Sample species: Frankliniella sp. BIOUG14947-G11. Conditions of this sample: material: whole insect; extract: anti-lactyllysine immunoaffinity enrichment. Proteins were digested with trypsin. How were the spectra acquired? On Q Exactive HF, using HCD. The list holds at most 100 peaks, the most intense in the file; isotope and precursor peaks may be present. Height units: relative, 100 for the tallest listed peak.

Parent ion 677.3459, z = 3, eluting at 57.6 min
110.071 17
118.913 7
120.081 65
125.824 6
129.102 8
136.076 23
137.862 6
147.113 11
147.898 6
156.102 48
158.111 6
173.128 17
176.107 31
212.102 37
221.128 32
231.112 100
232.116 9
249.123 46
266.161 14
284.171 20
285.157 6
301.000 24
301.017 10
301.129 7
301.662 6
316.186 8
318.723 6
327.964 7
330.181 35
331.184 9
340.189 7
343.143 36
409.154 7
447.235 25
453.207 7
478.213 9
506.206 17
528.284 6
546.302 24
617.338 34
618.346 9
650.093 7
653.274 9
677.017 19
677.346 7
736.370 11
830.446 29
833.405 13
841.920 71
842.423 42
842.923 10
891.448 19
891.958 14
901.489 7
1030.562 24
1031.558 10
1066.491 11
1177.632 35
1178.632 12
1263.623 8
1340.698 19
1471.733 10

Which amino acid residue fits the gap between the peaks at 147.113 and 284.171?
Gap: 137.058 | Match: histidine (H) | Residue mass: 137.059

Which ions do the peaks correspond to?
y1+ 147.113, y2+ 284.171, y3+ 447.235, y4+ 546.302, y5+ 617.338, y7+ 830.446, y8+ 1030.562, y9+ 1177.632, y10+ 1340.698, y11+ 1471.733, y11++ 736.370, y13++ 841.920, y14++ 891.448, b2+ 249.123, y1-H2O+ 129.102, y2-H2O+ 266.161, y13-NH3++ 833.405, b2-H2O+ 231.112, b3-H2O+ 330.181, a2+ 221.128, precursor+++ 677.346, internal PN 212.102, internal NVA 285.157, internal YH 301.129, internal PNM 343.143, internal NMY 409.154, internal PNMY 506.206, internal PNMYF 653.274, H immonium 110.071, F immonium 120.081, Y immonium 136.076, b2-H2O+ M+1 232.116, b3-H2O+ M+1 331.184, y5+ M+1 618.346, y13++ M+1 842.423, y13++ M+2 842.923, y8+ M+1 1031.558, y9+ M+1 1178.632

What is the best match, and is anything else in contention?
- FTVPNMYFK[Lactyl]NVAVYHK (prob. 90%)

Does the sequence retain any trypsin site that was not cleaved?
None were missed.

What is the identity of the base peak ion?
m/z: 231.112 | Ion: b2-H2O+ | Description: the first 2 residues (FT), charge 1+ after loss of water